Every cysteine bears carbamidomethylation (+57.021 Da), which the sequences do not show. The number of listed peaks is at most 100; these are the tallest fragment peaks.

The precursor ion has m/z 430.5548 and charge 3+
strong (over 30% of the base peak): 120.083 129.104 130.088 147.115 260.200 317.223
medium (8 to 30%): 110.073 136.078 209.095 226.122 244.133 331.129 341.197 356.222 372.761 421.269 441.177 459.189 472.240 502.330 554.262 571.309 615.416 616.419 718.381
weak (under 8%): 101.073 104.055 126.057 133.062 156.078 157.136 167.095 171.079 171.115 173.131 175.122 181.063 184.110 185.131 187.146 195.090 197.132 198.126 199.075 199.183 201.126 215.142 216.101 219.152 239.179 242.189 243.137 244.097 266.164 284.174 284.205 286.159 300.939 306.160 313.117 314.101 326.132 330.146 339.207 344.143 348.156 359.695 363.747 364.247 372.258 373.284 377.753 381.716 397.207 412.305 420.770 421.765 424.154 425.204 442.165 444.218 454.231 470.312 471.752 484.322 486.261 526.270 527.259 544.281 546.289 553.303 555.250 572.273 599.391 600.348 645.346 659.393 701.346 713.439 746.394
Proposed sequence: QSDQIFVMGHK (near certain)
Modifications: none
Chemical formula: C56H88N16O17S
Calculated monoisotopic mass: 1288.6234 Da
Neutral mass: 1288.643 Da
Fragment assignments:
- 147.115: y1
- 284.174: y2
- 341.197: y3
- 472.240: y4
- 571.309: y5
- 286.159: y5(2+)
- 718.381: y6
- 359.695: y6(2+)
- 216.101: b2
- 331.129: b3
- 459.189: b4
- 572.273: b5
- 129.104: y1-H2O
- 130.088: y1-NH3
- 266.164: y2-H2O
- 454.231: y4-H2O
- 471.752: y8-NH3(2+)
- 199.075: b2-NH3
- 313.117: b3-H2O
- 314.101: b3-NH3
- 441.177: b4-H2O
- 442.165: b4-NH3
- 554.262: b5-H2O
- 555.250: b5-NH3
- 101.073: a1
- 544.281: a5
- 167.095: internal-GH-CO
- 195.090: internal-GH
- 244.097: internal-DQ
- 326.132: internal-MGH
- 425.204: internal-VMGH
- 444.218: internal-SDQI
- 104.055: imm. M
- 110.073: imm. H
- 120.083: imm. F
Likely co-fragmented peptide: DKLELLK, charge 2, m/z 429.78; its peaks: b2 244.133, y2 260.200, y3 373.284, b4 486.261, y4 502.330, y5 615.416

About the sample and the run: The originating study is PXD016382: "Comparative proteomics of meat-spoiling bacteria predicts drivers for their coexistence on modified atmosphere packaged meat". Sample details: material: bacterial cells; medium: meat simulation medium; time: exponential growth phase. Protease for the digest: trypsin. Note that the data were acquired on Q Exactive HF-X with HCD fragmentation.